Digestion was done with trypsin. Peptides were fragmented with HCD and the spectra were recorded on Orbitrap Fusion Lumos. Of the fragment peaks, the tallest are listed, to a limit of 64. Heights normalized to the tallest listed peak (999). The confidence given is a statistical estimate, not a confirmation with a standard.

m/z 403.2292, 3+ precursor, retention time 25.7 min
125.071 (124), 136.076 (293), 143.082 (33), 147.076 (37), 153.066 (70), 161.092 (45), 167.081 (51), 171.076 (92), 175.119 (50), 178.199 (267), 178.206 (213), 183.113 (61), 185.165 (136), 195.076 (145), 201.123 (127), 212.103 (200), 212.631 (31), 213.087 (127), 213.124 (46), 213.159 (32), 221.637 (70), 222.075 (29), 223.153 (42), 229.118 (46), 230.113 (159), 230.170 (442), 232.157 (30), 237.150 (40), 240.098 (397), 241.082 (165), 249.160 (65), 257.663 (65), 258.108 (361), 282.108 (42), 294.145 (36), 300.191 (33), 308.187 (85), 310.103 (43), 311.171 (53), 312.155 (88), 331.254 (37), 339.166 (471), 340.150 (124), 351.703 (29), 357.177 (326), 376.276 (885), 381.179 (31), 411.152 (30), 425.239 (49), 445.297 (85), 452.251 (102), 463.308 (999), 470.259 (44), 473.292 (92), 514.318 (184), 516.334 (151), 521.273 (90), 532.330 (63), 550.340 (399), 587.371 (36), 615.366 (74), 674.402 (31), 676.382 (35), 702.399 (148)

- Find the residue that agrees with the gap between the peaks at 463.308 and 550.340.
  Delta = 87.032; match: serine (S) (residue mass 87.032).

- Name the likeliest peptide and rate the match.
  1. QEVISTSSK(+229.16) [99%]

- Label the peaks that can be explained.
  376.28 y(1), 463.31 y(2), 232.16 y(2)(2+), 550.34 y(3), 258.11 b(2), 357.18 b(3), 470.26 b(4), 445.30 y(2)-H2O, 223.15 y(2)-H2O(2+), 532.33 y(3)-H2O, 240.10 b(2)-H2O, 241.08 b(2)-NH3, 339.17 b(3)-H2O, 340.15 b(3)-NH3, 452.25 b(4)-H2O, 230.11 a(2), 183.11 internal IS-H2O, 185.17 internal VI-CO, 201.12 internal IS, 213.16 internal VI, 229.12 internal EV, 300.19 internal VIS, 230.17 cleaved tag